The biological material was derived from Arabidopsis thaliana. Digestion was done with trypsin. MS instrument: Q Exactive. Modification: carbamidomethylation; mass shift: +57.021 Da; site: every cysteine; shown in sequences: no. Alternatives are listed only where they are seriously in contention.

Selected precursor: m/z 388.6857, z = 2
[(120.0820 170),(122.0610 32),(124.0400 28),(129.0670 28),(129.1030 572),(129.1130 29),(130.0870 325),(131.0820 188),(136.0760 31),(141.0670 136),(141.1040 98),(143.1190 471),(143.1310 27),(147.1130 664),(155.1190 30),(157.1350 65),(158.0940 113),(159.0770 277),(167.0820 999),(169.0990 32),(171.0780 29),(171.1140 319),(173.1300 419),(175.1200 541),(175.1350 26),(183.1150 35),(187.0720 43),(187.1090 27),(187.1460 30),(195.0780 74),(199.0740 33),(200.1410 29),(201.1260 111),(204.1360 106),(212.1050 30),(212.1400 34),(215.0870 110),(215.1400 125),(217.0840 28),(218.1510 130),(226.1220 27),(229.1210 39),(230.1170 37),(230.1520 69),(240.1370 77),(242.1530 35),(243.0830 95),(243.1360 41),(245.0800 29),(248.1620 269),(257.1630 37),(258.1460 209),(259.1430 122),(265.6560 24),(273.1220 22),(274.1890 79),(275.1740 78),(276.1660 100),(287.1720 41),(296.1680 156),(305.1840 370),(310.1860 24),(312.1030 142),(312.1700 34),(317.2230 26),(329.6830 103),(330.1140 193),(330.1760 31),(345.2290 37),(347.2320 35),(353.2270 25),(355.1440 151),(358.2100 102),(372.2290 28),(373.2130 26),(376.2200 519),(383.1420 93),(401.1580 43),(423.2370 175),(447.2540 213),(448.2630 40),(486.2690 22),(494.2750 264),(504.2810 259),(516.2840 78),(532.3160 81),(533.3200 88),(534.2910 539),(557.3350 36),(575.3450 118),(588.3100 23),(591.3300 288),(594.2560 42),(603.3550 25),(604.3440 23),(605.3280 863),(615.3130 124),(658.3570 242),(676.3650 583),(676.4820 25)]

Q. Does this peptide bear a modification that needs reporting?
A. Yes, the peptide has cyclisation to pyroglutamate on the N-terminus.

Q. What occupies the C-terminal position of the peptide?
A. K (lysine).

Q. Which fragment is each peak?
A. {"147.1130": "y1 +K", "248.1620": "y2 +T", "305.1840": "y3 +G", "376.2200": "y4 +A", "447.2540": "y5 +A", "534.2910": "y6 +S", "243.0830": "b2 +(pyro)-QM", "330.1140": "b3 +S", "129.1030": "y1-H2O", "130.0870": "y1-NH3", "230.1520": "y2-H2O", "287.1720": "y3-H2O", "358.2100": "y4-H2O", "516.2840": "y6-H2O", "312.1030": "b3-H2O", "383.1420": "b4-H2O", "215.0870": "a2", "212.1050": "int SAA-H2O", "230.1170": "int SAA"}

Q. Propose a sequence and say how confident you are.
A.
1. (pyro)-QMSAAGTK (99%)

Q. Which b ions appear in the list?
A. b2 and b3.

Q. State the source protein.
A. 5-methyltetrahydropteroyltriglutamate--homocysteine methyltransferase 1 (MS1, O50008), residues 48 to 55; it is shared, with other genes numbering 1.

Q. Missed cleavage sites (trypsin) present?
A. Zero.